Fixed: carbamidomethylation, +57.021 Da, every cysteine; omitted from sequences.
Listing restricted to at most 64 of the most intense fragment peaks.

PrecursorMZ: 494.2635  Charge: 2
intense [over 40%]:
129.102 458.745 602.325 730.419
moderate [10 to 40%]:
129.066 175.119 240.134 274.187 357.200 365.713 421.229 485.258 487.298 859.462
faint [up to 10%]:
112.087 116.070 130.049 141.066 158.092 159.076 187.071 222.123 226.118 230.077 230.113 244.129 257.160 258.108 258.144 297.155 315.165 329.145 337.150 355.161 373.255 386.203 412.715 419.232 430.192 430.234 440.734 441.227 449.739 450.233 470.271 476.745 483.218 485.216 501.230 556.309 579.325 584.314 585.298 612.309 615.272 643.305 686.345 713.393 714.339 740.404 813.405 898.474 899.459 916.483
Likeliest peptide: AGEKDNVVR
Est. probability: 99%
Formula: C40H70N14O15
Precursor mass error: -2.1 ppm
Matched intensity: 82%
Peptide ends: one end was not made by the enzyme
Stretches of unproven order: none
Ions assigned: {"y(5)": 602.325, "y(6)": 730.419, "y(8)++": 458.745, "y(4)": 487.298, "y(1)": 175.119, "y(6)++": 365.713, "b(2)": 129.066, "y(7)-H2O++": 421.229, "internal EK-H2O": 240.134, "y(6)-NH3++": 357.200, "y(2)": 274.187, "y(7)": 859.462, "precursor-H2O++": 485.258, "y(8)": 916.483, "internal GE": 187.071, "y(3)": 373.255, "y(7)++": 430.234, "b(7)": 714.339, "internal GE-CO": 159.076, "b(5)": 501.230, "y(1)-NH3": 158.092, "y(2)-NH3": 257.160, "b(3)": 258.108, "y(8)-H2O++": 449.739, "b(6)": 615.272, "y(8)-NH3++": 450.233, "internal DNV": 329.145, "y(6)-NH3": 713.393, "y(5)-NH3": 585.298, "internal DN": 230.077, "internal GEK-H2O": 297.155, "y(4)-NH3": 470.271, "b(8)": 813.405, "b(5)-H2O": 483.218, "internal GEK": 315.165, "b(4)": 386.203, "a(3)": 230.113, "internal GEKD": 430.192, "y(8)-NH3": 899.459, "internal EK": 258.144, "internal KD": 244.129, "a(7)": 686.345, "y(5)-H2O": 584.314, "y(8)-H2O": 898.474, "Imm-R-NH3": 112.087}

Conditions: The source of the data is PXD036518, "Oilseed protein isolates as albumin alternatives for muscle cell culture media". Sample conditions: organism: Glycine max; material: soybean protein isolate; extract: alkaline extraction, acid precipitation, soluble at pH 7.2, ultrafiltration 3 kDa. The digest was prepared with trypsin. Spectra were acquired by HCD fragmentation; the instrument was Orbitrap Exploris 480.